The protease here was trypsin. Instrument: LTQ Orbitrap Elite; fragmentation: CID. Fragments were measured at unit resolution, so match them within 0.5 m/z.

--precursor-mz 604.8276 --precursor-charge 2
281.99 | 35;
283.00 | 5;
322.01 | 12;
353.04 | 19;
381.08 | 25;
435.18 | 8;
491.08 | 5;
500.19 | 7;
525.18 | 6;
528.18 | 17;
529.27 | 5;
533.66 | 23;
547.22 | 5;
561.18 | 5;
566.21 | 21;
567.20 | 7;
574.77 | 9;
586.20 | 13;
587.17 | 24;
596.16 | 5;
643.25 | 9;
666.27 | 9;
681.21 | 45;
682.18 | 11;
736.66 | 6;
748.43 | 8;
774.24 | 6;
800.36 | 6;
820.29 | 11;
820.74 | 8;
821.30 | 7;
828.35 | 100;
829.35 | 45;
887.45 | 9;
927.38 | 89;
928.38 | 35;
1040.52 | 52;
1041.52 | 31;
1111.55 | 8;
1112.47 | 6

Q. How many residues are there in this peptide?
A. Residue count: 10.

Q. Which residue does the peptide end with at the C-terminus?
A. Arginine (R)

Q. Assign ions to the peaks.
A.
* 322.01 = y(2) +FR
* 435.18 = y(3) +L
* 566.21 = y(4) +M
* 681.21 = y(5) +D
* 828.35 = y(6) +F
* 927.38 = y(7) +V
* 1040.52 = y(8) +I
* 1111.55 = y(9) +A
* 281.99 = b(3) +PAI
* 381.08 = b(4) +V
* 528.18 = b(5) +F
* 643.25 = b(6) +D
* 774.24 = b(7) +M
* 887.45 = b(8) +L
* 547.22 = y(9)-H2O++
* 500.19 = a(5)
* 529.27 = b(5) 13C
* 567.20 = y(4) 13C
* 682.18 = y(5) 13C
* 829.35 = y(6) 13C
* 928.38 = y(7) 13C
* 1041.52 = y(8) 13C
* 1112.47 = y(9) 13C

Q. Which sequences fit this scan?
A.
- PAIVFDMLFR: almost certain, 99%

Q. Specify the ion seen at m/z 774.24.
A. Peak at m/z 774.24, assigned b(7): the first 7 residues (PAIVFDM), charge 1+.

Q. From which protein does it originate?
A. Cysteine--tRNA ligase (cysS, A0A154IK60, Rhizobium leguminosarum), residues 48 to 57 (shared; other genes: 1).

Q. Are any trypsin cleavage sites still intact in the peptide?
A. There are none.